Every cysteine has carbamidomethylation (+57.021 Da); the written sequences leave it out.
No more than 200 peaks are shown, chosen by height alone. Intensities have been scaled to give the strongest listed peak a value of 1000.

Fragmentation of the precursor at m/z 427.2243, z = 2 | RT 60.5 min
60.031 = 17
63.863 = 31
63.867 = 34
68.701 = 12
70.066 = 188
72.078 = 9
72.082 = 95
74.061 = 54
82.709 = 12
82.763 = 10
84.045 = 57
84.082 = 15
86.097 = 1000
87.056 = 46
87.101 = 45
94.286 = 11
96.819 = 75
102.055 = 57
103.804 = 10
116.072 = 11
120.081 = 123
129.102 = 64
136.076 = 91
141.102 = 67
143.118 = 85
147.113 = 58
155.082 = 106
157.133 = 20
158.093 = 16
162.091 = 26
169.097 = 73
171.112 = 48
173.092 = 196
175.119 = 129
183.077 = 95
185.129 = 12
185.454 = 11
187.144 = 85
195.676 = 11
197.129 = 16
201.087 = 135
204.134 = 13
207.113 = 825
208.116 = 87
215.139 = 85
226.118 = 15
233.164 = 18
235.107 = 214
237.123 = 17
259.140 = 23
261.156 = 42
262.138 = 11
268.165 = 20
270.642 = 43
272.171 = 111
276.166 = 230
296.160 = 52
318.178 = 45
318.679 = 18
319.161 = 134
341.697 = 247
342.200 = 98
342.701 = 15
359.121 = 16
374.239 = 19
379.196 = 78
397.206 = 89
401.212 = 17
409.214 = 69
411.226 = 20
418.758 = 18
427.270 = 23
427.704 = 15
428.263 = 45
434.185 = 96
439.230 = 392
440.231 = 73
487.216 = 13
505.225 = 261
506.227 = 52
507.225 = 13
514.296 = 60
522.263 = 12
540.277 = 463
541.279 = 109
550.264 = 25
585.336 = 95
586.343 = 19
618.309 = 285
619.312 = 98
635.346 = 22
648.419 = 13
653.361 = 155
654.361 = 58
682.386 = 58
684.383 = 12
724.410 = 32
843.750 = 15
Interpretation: EALTYTR
Chance of being right: 99%
Modifications: none
Molecular formula: C37H60N10O13
Monoisotopic mass: 852.4341 Da
Bonds covered: 5 of 6
Precursor neutral mass: 852.434 Da
Residues the ladder does not order: E1-A2
Annotated peaks: 175.119 -> y1; 276.166 -> y2; 439.230 -> y3; 540.277 -> y4; 270.642 -> y4^2+; 653.361 -> y5; 201.087 -> b2; 158.093 -> y1-17; 259.140 -> y2-17; 522.263 -> y4-18; 635.346 -> y5-18; 318.178 -> y5-18^2+; 183.077 -> b2-18; 296.160 -> b3-18; 397.206 -> b4-18; 102.055 -> a1; 173.092 -> a2; 157.133 -> int(AL-28); 185.129 -> int(AL); 187.144 -> int(LT-28); 197.129 -> int(LT-18); 215.139 -> int(LT); 74.061 -> Imm-T; 84.045 -> Imm-E-18; 86.097 -> Imm-L/I; 136.076 -> Imm-Y; 87.101 -> Imm-L/I M+1; 318.679 -> y5-18^2+ M+1; 440.231 -> y3 M+1; 541.279 -> y4 M+1; 654.361 -> y5 M+1

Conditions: Cleavage enzyme: trypsin. Spectra were recorded on Q Exactive using HCD fragmentation.